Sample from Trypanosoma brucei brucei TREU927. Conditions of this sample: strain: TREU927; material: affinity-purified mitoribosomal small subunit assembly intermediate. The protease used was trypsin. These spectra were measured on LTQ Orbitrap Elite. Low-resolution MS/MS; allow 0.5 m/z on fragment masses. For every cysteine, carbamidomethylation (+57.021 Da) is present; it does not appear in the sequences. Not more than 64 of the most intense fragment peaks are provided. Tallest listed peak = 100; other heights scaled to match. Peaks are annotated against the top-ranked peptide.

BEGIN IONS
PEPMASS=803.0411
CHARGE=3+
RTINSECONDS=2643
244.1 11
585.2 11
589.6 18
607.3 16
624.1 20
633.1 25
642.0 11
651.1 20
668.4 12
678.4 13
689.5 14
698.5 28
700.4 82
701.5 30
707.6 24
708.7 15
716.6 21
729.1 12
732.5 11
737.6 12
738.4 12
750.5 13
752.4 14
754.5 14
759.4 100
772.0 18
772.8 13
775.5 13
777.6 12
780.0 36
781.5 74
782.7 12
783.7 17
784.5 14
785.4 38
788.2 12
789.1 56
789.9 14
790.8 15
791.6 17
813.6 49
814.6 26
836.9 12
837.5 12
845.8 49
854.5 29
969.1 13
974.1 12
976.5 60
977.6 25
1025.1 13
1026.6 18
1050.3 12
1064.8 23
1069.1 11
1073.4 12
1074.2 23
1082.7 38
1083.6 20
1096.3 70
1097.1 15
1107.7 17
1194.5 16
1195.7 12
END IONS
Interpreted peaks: 244.1 (y2); 585.2 (y5); 700.4 (y6); 813.6 (y7); 976.5 (y8); 1107.7 (y9); 1194.5 (y10); 1096.3 (y20²⁺); 607.3 (b12²⁺); 651.1 (b13²⁺); 716.6 (b14²⁺); 854.5 (b16²⁺); 1082.7 (b20²⁺); 789.1 (b15-H2O²⁺); 701.5 (y6+i); 814.6 (y7+i); 977.6 (y8+i); 1195.7 (y10+i)
Ranking: {"SEGSTDNGHQVTSMYLN[Deamidated]DLLPK": "85%", "none of these": "15%"}
Elemental formula: C101H159N27O39S
Precursor error: +0.2 ppm
Explained intensity: 39%
Bonds covered: 8 of 21
Protein: Uncharacterized protein (Tb10.406.0510, Q389T7)
Position in protein: 236-257
Organism: Trypanosoma brucei